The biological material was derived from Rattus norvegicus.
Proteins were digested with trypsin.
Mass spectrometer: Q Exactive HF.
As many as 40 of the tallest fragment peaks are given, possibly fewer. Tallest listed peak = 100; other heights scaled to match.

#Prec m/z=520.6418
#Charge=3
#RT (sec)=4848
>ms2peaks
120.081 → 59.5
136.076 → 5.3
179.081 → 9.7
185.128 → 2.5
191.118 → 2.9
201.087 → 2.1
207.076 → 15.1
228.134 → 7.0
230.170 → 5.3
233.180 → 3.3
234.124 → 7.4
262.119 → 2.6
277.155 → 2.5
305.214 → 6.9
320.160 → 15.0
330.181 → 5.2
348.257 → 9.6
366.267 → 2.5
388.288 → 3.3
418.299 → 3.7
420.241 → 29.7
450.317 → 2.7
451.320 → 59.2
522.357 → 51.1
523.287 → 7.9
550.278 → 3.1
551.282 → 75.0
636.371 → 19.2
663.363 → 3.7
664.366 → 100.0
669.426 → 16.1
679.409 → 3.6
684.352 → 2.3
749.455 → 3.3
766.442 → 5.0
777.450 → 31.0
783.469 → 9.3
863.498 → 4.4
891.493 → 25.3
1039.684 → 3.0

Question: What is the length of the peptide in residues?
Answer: 8 residues long.

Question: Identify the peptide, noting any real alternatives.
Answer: [+304.2071]-DMILNFAK[+304.2071]
Reliability: high

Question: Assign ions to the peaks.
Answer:
| m/z | ion |
|---|---|
| 451.320 | y1 |
| 522.357 | y2 |
| 669.426 | y3 |
| 783.469 | y4 |
| 420.241 | b1 |
| 551.282 | b2 |
| 664.366 | b3 |
| 777.450 | b4 |
| 891.493 | b5 |
| 766.442 | y4-17 |
| 523.287 | a2 |
| 636.371 | a3 |
| 749.455 | a4 |
| 863.498 | a5 |
| 228.134 | internal LN |
| 234.124 | internal NF-28 |
| 262.119 | internal NF |
| 120.081 | F immonium |
| 305.214 | intact tag |

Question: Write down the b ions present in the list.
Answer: b1, b2, b3, b4 and b5.